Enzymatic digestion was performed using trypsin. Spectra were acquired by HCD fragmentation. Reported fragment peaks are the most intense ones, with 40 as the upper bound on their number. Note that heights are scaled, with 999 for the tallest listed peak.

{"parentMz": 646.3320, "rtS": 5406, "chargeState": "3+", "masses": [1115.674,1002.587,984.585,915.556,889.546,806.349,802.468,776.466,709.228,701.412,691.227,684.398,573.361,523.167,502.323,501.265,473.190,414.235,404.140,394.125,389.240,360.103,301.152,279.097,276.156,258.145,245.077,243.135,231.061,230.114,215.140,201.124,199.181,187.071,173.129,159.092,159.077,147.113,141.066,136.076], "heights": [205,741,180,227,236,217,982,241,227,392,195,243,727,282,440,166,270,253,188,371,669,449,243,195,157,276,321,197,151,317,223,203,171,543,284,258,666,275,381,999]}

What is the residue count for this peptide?
The peptide is 17 residues long.

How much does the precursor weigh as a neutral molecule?
Evaluating 3 × (m/z − 1.00728) gives 1935.974 Da.

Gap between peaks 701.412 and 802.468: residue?
Observed difference: 101.056. Matching residue: threonine (T). Residue mass: 101.048.

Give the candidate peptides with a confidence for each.
GEYDDEILSLTQAILEK, secure

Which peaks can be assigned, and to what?
Imm-Y = 136.076; y1 = 147.113; a2 = 159.077; internal LS-CO = 173.129; b2 = 187.071; internal LS = 201.124; internal LT = 215.140; internal TQ = 230.114; internal DD = 231.061; internal EI = 243.135; internal DE = 245.077; y2-H2O = 258.145; y2 = 276.156; internal YD = 279.097; internal TQA = 301.152; internal DDE = 360.103; y3 = 389.240; internal YDD = 394.125; internal LTQA = 414.235; internal DDEI = 473.190; y4 = 502.323; internal EYDD = 523.167; y5 = 573.361; y6-NH3 = 684.398; b6-H2O = 691.227; y6 = 701.412; b6 = 709.228; y7 = 802.468; y8 = 915.556; y9 = 1002.587; y10 = 1115.674